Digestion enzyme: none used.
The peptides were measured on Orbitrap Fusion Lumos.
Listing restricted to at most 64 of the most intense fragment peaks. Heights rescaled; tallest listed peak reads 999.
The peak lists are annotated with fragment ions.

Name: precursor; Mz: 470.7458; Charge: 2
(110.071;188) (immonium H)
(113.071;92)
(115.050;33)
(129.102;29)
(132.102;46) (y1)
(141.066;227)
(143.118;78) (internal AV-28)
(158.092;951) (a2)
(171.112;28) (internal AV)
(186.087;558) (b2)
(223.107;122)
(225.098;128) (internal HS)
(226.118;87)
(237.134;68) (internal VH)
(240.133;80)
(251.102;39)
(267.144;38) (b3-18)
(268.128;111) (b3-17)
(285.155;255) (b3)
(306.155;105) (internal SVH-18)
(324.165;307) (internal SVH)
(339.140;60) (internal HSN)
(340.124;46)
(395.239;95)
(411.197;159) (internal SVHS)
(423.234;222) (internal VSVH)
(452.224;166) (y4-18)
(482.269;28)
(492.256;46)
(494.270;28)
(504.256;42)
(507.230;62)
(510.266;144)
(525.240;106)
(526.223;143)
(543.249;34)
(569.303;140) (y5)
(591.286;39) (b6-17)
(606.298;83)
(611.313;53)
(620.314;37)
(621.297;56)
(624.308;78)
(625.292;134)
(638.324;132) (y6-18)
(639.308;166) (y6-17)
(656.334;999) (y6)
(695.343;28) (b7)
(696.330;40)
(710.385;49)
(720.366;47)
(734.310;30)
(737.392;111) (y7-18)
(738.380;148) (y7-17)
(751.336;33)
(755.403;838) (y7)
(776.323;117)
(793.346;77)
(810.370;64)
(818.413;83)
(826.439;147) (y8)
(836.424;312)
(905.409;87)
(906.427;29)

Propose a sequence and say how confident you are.
NAVSVHSNL
Confidence: near certain, 99%
Other candidates: nothing close

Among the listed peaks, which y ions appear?
y1, y5, y6, y7 and y8.

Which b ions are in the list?
b2, b3 and b7.

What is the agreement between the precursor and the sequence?
Theoretical m/z = 470.7460, thus error = -0.4 ppm.

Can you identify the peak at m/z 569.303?
m/z 569.303 is labelled y5, which refers to the last 5 residues (VHSNL), charge 1+.